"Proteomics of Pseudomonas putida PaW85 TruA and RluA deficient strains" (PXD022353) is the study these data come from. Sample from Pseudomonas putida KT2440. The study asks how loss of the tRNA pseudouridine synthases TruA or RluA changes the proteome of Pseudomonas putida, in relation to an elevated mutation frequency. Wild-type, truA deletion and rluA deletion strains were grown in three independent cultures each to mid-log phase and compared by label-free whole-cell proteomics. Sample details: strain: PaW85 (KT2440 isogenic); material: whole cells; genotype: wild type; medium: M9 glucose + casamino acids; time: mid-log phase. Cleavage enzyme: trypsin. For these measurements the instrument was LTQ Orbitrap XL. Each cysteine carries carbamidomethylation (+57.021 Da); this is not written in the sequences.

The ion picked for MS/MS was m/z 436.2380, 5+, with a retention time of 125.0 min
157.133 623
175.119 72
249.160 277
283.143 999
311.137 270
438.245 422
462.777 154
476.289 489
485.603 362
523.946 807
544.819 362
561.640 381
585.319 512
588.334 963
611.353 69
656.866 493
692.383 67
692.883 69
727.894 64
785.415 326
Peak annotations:
175.119 → y1
283.143 → a2
311.137 → b2
438.245 → y11+++
476.289 → y8++
485.603 → y13+++
523.946 → y14+++
544.819 → y9++
561.640 → y15+++
585.319 → y16+++
588.334 → y10++
656.866 → y11++
692.383 → y12++
692.883 → y12++ 13C
727.894 → y13++
785.415 → y14++
Peptide call: FYLAIDAAHSHPIERPLAR (99%)
Modifications: none; Monoisotopic mass: 2176.1542 Da; Precursor error: -0.2 ppm; Share of listed intensity explained: 86%; Cleavages seen: 11 of 18; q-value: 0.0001; Source protein: Retropepsin-like aspartic endopeptidase domain-containing protein (PP_2332, Q88KF8); Precursor neutral mass: 2176.154 Da; Order taken from the database: F1-Y2, P12-A18